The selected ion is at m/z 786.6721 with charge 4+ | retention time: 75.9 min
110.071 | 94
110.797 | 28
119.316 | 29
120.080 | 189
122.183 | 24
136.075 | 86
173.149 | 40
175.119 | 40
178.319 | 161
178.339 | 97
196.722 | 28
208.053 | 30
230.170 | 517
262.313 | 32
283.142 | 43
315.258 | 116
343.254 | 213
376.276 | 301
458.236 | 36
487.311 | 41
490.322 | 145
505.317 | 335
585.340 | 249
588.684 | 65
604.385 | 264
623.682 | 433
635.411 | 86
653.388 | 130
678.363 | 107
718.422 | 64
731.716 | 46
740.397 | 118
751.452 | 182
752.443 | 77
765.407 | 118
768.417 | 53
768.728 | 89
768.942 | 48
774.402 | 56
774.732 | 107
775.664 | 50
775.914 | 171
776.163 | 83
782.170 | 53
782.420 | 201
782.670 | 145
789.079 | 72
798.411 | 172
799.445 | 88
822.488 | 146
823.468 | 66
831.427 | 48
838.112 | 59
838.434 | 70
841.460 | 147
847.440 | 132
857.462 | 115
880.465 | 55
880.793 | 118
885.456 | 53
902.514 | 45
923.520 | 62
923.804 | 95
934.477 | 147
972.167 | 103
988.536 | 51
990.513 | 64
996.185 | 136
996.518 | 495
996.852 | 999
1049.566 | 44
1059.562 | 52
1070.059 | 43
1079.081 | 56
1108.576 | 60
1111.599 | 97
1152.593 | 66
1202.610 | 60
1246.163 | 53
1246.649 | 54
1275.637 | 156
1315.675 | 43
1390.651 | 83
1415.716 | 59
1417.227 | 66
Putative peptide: [+229.1629]-LFYSTFATDDRK[+229.1629]EGMTAFVEK[+229.1629] [99%]
Monoisotopic mass: 3142.6618 Da
Precursor mass error: -0.8 ppm
Intensity explained: 55%
Bond coverage: 15 of 20
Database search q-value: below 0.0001
Source protein: Enoyl-CoA hydratase, mitochondrial (ECHS1, P30084)
Taxon: Homo sapiens
Measured neutral mass: 3142.659 Da
Ions assigned:
- imm F, 120.08
- imm Y, 136.08
- tag ion, 230.17
- a1+, 315.26
- b1+, 343.25
- y1+, 376.28
- y2-H2O+, 487.31
- b2+, 490.32
- y2+, 505.32
- y11+++, 585.34
- y3+, 604.39
- y12+++, 623.68
- b3+, 653.39
- b13+++, 678.36
- y4+, 751.45
- y16+++, 768.42
- b16+++, 774.73
- p-H2O++++, 782.17
- p-NH3++++, 782.42
- p-NH3++++ M+1, 782.67
- b17+++, 798.41
- y10++, 799.45
- y5+, 822.49
- b5-H2O+, 823.47
- b5+, 841.46
- b18+++, 847.44
- b19+++, 880.47
- b19+++ M+1, 880.79
- y19+++, 885.46
- y20+++, 934.48
- b6+, 988.54
- b7+, 1059.56
- y15-NH3++, 1070.06
- y8+, 1111.60
- b16-H2O++, 1152.59
- y18++, 1246.16
- b9+, 1275.64
- b10+, 1390.65

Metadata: The biological material was derived from Homo sapiens. Digested with trypsin. The fragmentation method was HCD, and the measurements were made on Orbitrap Fusion Lumos.